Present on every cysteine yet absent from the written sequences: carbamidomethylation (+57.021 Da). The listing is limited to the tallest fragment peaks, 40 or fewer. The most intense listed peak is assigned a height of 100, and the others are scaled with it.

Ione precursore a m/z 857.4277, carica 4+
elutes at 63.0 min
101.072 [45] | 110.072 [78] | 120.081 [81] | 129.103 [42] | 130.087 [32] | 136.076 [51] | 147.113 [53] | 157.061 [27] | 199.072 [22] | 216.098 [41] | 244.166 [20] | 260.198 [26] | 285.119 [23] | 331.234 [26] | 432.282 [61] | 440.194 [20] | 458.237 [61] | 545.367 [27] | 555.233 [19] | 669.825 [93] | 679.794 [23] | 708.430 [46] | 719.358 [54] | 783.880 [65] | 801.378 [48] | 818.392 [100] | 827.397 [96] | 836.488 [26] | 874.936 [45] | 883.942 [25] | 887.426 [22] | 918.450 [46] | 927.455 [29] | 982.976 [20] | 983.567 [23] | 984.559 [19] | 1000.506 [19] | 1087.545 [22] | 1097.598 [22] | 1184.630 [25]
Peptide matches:
1) SVRN[Deamidated]SVNELSHNVESISQSSSSNFQYITALK, 0.80
2) SVRNSVN[Deamidated]ELSHNVESISQSSSSNFQYITALK, 0.15
The site of the modification is ambiguous.
Protein: Fibrinogen beta chain (FGB, F6PH38); Position in protein: 126-156; Precursor neutral mass: 3425.682 Da
Matched peaks (best match):
101.072 [45] <immonium Q> | 110.072 [78] <immonium H> | 120.081 [81] <immonium F> | 129.103 [42] <y1-H2O> | 130.087 [32] <y1-NH3> | 136.076 [51] <immonium Y> | 147.113 [53] <y1> | 157.061 [27] <unassigned> | 199.072 [22] <unassigned> | 216.098 [41] <internal SQ> | 244.166 [20] <unassigned> | 260.198 [26] <y2> | 285.119 [23] <unassigned> | 331.234 [26] <y3> | 432.282 [61] <y4> | 440.194 [20] <unassigned> | 458.237 [61] <b4> | 545.367 [27] <y5> | 555.233 [19] <unassigned> | 669.825 [93] <b12 2+> | 679.794 [23] <unassigned> | 708.430 [46] <y6> | 719.358 [54] <b13 2+> | 783.880 [65] <b14 2+> | 801.378 [48] <unassigned> | 818.392 [100] <b15-H2O 2+> | 827.397 [96] <b15 2+> | 836.488 [26] <y7> | 874.936 [45] <b16-H2O 2+> | 883.942 [25] <b16 2+> | 887.426 [22] <b8> | 918.450 [46] <b17-H2O 2+> | 927.455 [29] <b17 2+> | 982.976 [20] <b18-NH3 2+> | 983.567 [23] <unassigned> | 984.559 [19] <unassigned> | 1000.506 [19] <b9> | 1087.545 [22] <b10> | 1097.598 [22] <y9> | 1184.630 [25] <y10>

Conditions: The specimen is from Equus caballus. Conditions of this sample: material: synovial fluid; extract: ProteoMiner depleted. The peptides result from digestion with trypsin. Instrument used: Q Exactive.